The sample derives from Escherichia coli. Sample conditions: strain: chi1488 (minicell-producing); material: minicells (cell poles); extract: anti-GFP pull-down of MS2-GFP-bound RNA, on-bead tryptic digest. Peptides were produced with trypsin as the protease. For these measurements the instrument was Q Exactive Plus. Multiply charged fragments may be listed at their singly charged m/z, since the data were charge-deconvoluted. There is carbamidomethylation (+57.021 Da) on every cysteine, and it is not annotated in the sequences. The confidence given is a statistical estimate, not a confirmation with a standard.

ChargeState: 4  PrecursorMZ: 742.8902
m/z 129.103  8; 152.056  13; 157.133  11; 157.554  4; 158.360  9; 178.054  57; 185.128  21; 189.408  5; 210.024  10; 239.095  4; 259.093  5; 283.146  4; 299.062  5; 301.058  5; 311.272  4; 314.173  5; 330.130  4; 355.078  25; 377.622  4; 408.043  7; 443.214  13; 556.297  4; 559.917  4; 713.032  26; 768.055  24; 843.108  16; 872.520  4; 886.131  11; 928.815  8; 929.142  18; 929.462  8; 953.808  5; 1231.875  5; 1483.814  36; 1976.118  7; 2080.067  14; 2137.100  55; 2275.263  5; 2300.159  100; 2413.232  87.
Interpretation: LAEEIIYGPEHVSTGASNDIKVATNLAR - 0.90
PTMs: none; Monoisotopic mass: 2967.5302 Da; Intensity explained: 57%; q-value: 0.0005; Neutral mass: 2967.532 Da; Residues whose order the peaks leave open: L1-A2, P9-I20, K21-R28
Fragment assignments: 2300.159 y22, 2413.232 y23, 2137.100 y21, 713.032 y21+++, 185.128 b2, 929.142 y26+++ iso1, 2080.067 y20, 443.214 b4, 157.133 a2, 928.815 y26+++, 314.173 b3, 259.093 internal EE, 872.520 y8, 556.297 b5, 330.130 internal AEE